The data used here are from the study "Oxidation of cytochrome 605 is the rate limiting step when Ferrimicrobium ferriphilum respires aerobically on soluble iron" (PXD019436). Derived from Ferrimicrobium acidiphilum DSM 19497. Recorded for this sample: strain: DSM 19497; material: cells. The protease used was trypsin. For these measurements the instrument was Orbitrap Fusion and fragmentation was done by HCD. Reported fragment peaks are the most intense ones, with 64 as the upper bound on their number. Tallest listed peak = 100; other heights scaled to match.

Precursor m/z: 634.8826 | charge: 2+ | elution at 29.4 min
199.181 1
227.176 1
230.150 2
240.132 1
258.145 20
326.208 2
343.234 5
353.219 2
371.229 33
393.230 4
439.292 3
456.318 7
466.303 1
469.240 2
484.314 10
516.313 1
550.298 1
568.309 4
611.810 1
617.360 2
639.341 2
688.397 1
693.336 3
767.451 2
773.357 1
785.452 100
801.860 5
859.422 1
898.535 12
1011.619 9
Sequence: SGILIPATAQVAK [near certain]
PTMs: none | Molecular formula: C57H101N15O17 | Precursor mass error: +0.5 ppm | Cleavages seen: 6 of 12 | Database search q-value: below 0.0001 | Organism: Ferrimicrobium acidiphilum | Neutral mass: 1267.751 Da | Stretches of unproven order: S1-I3, A9-K13
What each peak is: y5 (516.313), y6 (617.360), y7 (688.397), y8 (785.452), y8^2 (393.230), y9 (898.535), y10 (1011.619), b3 (258.145), b4 (371.229), b5 (484.314), b3-H2O (240.132), b4-H2O (353.219), b5-H2O (466.303), a3 (230.150), a4 (343.234), a5 (456.318), int IL-CO (199.181), int IL (227.176), int PATAQ (469.240), int PATAQV (568.309)